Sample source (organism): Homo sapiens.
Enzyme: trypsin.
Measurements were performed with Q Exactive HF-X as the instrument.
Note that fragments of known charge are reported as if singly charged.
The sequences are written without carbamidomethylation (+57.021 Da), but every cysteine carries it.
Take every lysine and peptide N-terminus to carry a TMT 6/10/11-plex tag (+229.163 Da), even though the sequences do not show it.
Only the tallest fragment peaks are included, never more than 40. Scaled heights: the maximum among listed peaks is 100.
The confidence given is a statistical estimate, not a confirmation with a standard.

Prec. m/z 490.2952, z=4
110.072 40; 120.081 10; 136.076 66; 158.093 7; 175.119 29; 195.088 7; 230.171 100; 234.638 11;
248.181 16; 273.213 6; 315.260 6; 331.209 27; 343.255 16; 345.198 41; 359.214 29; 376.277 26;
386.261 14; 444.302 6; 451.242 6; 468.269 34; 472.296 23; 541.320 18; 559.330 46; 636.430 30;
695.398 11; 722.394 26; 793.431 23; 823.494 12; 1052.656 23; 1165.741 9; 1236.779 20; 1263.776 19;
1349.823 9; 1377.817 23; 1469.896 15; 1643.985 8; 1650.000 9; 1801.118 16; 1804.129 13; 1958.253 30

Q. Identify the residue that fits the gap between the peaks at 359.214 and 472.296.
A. The spacing comes out at 113.082. That corresponds to leucine or isoleucine (L/I), residue mass 113.084.

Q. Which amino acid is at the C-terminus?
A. Arginine, i.e. R.

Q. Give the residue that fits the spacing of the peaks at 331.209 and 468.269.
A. The gap equals 137.060 and corresponds to histidine (H), which has a residue mass of 137.059.

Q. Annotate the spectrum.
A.
175.119 → y1
331.209 → y3
468.269 → y4
234.638 → y4^2
695.398 → y6
1052.656 → y7
1165.741 → y8
1236.779 → y9
359.214 → b1
472.296 → b2
559.330 → b3
722.394 → b4
793.431 → b5
1263.776 → b7
1377.817 → b8
158.093 → y1-17
451.242 → y4-17
541.320 → b3-18
444.302 → a2
1349.823 → a8
195.088 → internal HG
110.072 → imm. H
136.076 → imm. Y
230.171 → whole tag

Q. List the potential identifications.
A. EISYAIKNIHGVR [0.99]

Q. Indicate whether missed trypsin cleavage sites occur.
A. The chain stayed uncut after K7, which makes 1.